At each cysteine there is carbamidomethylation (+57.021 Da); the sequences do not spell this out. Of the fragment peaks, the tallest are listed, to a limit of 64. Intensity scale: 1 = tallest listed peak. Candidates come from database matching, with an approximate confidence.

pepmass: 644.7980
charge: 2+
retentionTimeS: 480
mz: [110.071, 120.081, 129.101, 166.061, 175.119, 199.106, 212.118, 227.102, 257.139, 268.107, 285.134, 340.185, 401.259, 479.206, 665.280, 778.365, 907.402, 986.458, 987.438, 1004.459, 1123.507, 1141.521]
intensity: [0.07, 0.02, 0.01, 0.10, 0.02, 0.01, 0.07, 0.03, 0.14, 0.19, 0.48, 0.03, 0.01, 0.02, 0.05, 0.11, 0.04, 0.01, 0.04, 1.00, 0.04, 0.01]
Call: FHPELWCSGR (99%)
Modified residues: only the fixed ones; Precursor error: -0.3 ppm; Intensity explained: 85%; Cleavages seen: 7 of 9; Precursor neutral mass: 1287.581 Da; Residues the ladder does not order: C7-G9
Peaks accounted for:
  175.119 y1
  479.206 y4
  665.280 y5
  778.365 y6
  907.402 y7
  1004.459 y8
  1141.521 y9
  285.134 b2
  986.458 y8-H2O
  987.438 y8-NH3
  1123.507 y9-H2O
  257.139 a2
  199.106 internal-PE-CO
  227.102 internal-PE
  340.185 internal-PEL
  110.071 imm H
  120.081 imm F

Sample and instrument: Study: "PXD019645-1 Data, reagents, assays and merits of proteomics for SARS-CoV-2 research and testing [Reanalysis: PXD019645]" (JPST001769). Enzymatic digestion was performed using trypsin. Instrument for these spectra: Orbitrap Fusion Lumos.